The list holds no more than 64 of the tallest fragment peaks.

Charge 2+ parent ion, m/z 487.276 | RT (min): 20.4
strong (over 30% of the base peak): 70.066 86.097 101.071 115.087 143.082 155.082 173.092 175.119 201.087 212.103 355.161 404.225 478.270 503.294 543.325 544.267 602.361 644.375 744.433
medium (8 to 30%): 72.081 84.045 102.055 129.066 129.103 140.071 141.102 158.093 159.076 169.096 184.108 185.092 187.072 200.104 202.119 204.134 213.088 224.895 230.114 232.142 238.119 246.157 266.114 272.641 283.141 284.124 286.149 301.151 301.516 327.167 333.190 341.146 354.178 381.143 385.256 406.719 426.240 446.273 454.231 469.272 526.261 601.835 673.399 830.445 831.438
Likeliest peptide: QTAAVVATGR, probability 99%
Modifications: none
Formula: C40H72N14O14
Cleavages seen: 8 of 9
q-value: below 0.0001
From protein: NAD-dependent malic enzyme (OGH68_13455, A0ABY6I8T8)
Protein's organism: Streptomyces peucetius
Order not fixed by the main ion series: Q1-T2
Assignments: 175.119 y1; 232.142 y2; 333.190 y3; 404.225 y4; 503.294 y5; 602.361 y6; 673.399 y7; 744.433 y8; 230.114 b2; 301.151 b3; 158.093 y1-NH3; 212.103 b2-H2O; 213.088 b2-NH3; 283.141 b3-H2O; 284.124 b3-NH3; 354.178 b4-H2O; 355.161 b4-NH3; 454.231 b5-NH3; 101.071 a1; 202.119 a2; 478.270 precursor-H2O 2+; 72.081 imm. V; 84.045 imm. Q-NH3

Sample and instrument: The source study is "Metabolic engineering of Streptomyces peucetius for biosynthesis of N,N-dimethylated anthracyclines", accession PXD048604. The sample was taken from Streptomyces peucetius subsp. caesius. The proteins underwent trypsin digestion. Spectra from Q Exactive HF, fragmentation method HCD.